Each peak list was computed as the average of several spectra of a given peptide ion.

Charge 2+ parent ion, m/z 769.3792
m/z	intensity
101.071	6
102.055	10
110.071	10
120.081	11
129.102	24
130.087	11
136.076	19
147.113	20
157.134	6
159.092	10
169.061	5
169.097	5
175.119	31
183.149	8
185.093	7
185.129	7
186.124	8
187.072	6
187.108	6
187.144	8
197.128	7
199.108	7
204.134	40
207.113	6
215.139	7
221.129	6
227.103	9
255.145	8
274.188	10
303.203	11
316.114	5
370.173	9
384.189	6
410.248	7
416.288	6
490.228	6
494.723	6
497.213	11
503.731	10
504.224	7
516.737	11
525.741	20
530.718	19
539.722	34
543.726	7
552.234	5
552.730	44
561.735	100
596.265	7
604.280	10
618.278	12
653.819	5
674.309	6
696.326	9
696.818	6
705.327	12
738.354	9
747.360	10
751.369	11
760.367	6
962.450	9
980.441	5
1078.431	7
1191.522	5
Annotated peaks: 147.113 -> y1 +K; 204.134 -> y2 +G; 303.203 -> y3 +V; 416.288 -> y4 +L; 187.072 -> b2 +EG; 316.114 -> b3 +E; 129.102 -> y1-H2O; 130.087 -> y1-NH3; 186.124 -> y2-H2O; 187.108 -> y2-NH3; 169.061 -> b2-H2O; 751.369 -> b8-H2O; 102.055 -> a1
Possible sequences:
1. EGEATLAPSLDLVGK, carrying a potassium ion in place of a proton (+37.956 Da) at an undetermined site (probable)
From protein: Alkyl hydroperoxide reductase C (ahpC, P0AE08)
Residues: 172-186
Protein's organism: Escherichia coli

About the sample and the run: The sample was prepared from Escherichia coli. The data were collected using HCD fragmentation.